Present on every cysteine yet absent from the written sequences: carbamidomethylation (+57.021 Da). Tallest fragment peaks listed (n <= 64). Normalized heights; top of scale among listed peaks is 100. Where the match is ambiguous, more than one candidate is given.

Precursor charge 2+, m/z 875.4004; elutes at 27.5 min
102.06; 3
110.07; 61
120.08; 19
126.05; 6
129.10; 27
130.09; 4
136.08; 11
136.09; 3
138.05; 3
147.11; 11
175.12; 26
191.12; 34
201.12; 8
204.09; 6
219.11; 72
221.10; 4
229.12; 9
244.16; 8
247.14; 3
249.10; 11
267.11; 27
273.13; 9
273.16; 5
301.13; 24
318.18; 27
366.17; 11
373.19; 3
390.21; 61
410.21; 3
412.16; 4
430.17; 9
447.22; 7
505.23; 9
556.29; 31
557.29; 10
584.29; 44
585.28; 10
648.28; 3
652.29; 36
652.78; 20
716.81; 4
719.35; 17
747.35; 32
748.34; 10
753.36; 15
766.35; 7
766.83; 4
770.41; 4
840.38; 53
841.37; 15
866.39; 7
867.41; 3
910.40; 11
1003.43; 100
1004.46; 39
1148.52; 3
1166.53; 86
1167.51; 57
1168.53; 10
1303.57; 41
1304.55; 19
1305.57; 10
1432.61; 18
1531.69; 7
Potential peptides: {"AFVEHYYSTFDTNR": "confident, 99%"}
Elemental formula: C80H108N20O25 | Calculated mass: 1748.7794 Da | Matched intensity: 76% | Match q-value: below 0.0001 | Order not shown by the fragments: A1-F2, T9-F10, T12-N13
Peak assignments:
102.06 → Imm-E
110.07 → Imm-H
120.08 → Imm-F
136.08 → Imm-Y
175.12 → y1
191.12 → a2
201.12 → int. VE-CO
219.11 → b2
229.12 → int. VE
247.14 → int. FV
249.10 → int. EH-H2O
267.11 → int. EH
273.13 → int. HY-CO
301.13 → int. HY
318.18 → b3
366.17 → int. VEH
373.19 → y3-NH3
390.21 → y3
430.17 → int. EHY
447.22 → b4
505.23 → y4
556.29 → a5
584.29 → b5
652.29 → y10++
716.81 → y11++
719.35 → a6
747.35 → b6
753.36 → y6
766.35 → y12++
840.38 → y7
866.39 → p-H2O++
910.40 → b7
1003.43 → y8
1148.52 → y9-H2O
1166.53 → y9
1303.57 → y10
1432.61 → y11
1531.69 → y12

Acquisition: The sample material stems from Arabidopsis thaliana. Recorded for this sample: strain: Col-0; material: seedling nuclei; time: 15-day-old seedlings; medium: MS medium with 1% sucrose; extract: nuclear protein extract. The protease used was trypsin. MS used: Q Exactive Plus.